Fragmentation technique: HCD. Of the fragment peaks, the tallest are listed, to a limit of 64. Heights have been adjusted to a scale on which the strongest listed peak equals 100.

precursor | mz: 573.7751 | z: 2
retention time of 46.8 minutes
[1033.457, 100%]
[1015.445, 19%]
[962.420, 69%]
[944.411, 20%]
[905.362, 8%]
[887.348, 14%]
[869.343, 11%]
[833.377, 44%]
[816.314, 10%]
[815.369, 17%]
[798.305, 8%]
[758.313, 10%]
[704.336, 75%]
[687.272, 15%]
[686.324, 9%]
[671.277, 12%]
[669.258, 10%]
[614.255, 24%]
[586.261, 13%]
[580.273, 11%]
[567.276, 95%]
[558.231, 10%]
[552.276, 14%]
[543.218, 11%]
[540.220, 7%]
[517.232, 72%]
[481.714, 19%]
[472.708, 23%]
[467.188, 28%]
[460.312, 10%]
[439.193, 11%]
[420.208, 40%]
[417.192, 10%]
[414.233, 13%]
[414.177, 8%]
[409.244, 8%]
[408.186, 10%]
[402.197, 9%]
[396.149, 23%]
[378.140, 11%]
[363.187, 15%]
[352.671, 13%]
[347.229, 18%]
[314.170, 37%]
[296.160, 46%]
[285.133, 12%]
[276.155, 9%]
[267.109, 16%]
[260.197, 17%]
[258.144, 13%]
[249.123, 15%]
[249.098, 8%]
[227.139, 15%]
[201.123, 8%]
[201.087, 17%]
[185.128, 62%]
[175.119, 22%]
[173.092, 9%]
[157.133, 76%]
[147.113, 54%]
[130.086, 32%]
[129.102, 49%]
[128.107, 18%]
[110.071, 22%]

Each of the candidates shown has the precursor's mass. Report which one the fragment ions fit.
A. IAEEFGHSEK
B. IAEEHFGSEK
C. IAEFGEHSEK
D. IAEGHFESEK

Answer: B

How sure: 0.99
Labelled peaks: 1033.457 y9, 567.276 y5, 157.133 a2, 704.336 y6, 517.232 y9++, 962.420 y8, 185.128 b2, 147.113 y1, 129.102 y1-H2O, 296.160 b3-H2O, 833.377 y7, 420.208 y4, 314.170 b3, 130.086 y1-NH3, 467.188 int. AEEH, 472.708 y8-H2O++, 396.149 int. EEH, 110.071 imm. H, 944.411 y8-H2O, 1015.445 y9-H2O, 481.714 y8++, 201.087 int. AE, 815.369 y7-H2O, 267.109 int. EH, 363.187 y3, 552.276 a5, 352.671 y6++, 258.144 y2-H2O, 285.133 int. HF, 378.140 int. EEH-H2O, 580.273 b5, 543.218 int. EEHF, 417.192 y7++, 408.186 y7-H2O++, 686.324 y6-H2O, 402.197 y4-H2O, 173.092 int. AE-CO, 276.155 y2, 249.098 int. EH-H2O, 414.177 int. EHF